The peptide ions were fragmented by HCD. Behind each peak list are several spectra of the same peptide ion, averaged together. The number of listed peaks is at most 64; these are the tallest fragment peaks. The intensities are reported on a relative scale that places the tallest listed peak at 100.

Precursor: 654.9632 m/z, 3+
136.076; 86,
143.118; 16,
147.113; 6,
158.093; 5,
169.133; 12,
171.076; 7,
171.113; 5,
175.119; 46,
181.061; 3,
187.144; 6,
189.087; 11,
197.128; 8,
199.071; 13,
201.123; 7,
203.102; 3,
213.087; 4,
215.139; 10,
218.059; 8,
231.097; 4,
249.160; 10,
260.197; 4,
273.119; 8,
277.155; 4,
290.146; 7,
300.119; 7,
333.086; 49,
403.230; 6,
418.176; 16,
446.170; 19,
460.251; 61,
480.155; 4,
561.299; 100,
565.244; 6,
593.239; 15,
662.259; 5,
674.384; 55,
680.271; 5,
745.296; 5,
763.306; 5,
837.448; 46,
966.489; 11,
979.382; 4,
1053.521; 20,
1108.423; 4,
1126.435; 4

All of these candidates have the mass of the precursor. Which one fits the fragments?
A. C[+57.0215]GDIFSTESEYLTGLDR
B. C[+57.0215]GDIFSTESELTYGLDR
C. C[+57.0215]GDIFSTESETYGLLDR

(A)
Count the b and y ions that match: 15 for A, 13 for B and 12 for C.

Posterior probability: 99%
Fragment ions: imm Y (136.076) | int(GL-28) (143.118) | y1-17 (158.093) | int(ST-18) (171.076) | int(GL) (171.113) | y1 (175.119) | int(LT-28) (187.144) | int(ST) (189.087) | int(LT-18) (197.128) | int(TE-28) (203.102) | int(TE-18) (213.087) | int(LT) (215.139) | b2 (218.059) | int(TE) (231.097) | int(YL-28) (249.160) | y2-17 (273.119) | int(YL) (277.155) | y2 (290.146) | b3 (333.086) | y3 (403.230) | a4 (418.176) | b4 (446.170) | y4 (460.251) | y5 (561.299) | a5 (565.244) | b5 (593.239) | b6-18 (662.259) | y6 (674.384) | b6 (680.271) | b7-18 (763.306) | y7 (837.448) | y8 (966.489) | b9-18 (979.382) | y9 (1053.521) | b10-18 (1108.423) | b10 (1126.435)